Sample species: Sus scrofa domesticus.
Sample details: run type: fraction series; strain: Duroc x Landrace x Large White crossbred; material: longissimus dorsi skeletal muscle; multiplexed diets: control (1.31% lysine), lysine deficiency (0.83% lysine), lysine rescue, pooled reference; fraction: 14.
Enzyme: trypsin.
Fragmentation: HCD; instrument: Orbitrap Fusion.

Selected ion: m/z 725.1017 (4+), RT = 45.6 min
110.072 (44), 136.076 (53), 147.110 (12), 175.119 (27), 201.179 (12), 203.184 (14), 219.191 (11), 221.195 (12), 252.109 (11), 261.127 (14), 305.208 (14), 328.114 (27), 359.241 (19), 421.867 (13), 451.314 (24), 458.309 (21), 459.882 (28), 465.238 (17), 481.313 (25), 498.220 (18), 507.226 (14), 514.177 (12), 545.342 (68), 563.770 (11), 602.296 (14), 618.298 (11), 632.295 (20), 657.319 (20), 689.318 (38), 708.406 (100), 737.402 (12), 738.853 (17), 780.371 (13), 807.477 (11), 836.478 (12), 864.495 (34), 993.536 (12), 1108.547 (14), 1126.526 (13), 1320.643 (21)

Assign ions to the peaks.
175.119 = y1 +R; 359.241 = y3 +IA; 458.309 = y4 +V; 545.342 = y5 +S; 708.406 = y6 +Y; 807.477 = y7 +V; 864.495 = y8 +G; 993.536 = y9 +E; 1108.547 = y10 +D; 1320.643 = y12 +PD; 465.238 = b1 +(itraq8)-C(cam); 602.296 = b2 +H; 507.226 = b5^2 +YM(ox)T; 1126.526 = b6 +I; 563.770 = b6^2; 632.295 = b7^2 +H; 421.867 = b7^3; 689.318 = b8^2 +N; 459.882 = b8^3; 738.853 = b9^2 +V; 498.220 = b5-H2O^2; 780.371 = b10-H2O^2; 252.109 = HN internal; 328.114 = PDD internal; 514.177 = PDDEG internal; 110.072 = imm(H); 136.076 = imm(Y)

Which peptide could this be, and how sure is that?
(itraq8)-C(cam)HYM(ox)TIHNVTPDDEGVYSVIAR
Posterior probability: 0.99